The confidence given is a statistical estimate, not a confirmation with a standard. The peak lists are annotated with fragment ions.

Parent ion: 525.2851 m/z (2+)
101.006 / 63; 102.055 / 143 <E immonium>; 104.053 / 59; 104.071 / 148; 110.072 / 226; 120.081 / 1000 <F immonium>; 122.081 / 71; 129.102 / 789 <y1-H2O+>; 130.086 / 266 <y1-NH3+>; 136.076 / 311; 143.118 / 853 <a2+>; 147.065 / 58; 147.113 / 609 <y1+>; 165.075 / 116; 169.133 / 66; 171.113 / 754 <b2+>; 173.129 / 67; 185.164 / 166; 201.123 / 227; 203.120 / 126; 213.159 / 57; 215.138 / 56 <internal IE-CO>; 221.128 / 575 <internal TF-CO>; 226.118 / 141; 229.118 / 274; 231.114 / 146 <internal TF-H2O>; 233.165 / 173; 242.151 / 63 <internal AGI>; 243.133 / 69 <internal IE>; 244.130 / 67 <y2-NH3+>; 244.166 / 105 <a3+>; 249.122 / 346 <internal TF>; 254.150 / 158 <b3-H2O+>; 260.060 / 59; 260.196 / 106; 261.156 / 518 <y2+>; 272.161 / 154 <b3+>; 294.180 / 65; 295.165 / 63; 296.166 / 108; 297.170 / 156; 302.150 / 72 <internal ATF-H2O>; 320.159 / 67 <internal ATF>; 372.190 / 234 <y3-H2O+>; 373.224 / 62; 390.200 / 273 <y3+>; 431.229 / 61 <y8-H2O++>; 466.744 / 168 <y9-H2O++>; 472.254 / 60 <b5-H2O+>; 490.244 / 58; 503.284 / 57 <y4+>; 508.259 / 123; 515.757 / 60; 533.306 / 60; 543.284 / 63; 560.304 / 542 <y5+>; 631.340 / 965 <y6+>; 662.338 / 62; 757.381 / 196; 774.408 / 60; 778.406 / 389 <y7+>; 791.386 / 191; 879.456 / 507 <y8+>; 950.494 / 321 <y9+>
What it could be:
1. VATFAGIENK (prob. 99%)
Modified residues: none; Monoisotopic mass: 1048.5553 Da; Explained intensity: 73%; Protein match: Electrogenic aspartate/glutamate antiporter SLC25A13, mitochondrial (SLC25A13, Q9UJS0); Location: 644-653; Species: Homo sapiens; Precursor neutral mass: 1048.556 Da; Order taken from the database: none

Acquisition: Sample from Homo sapiens. Sample conditions: method: Q Exactive, LC-MS/MS. Precursor fragmentation: HCD.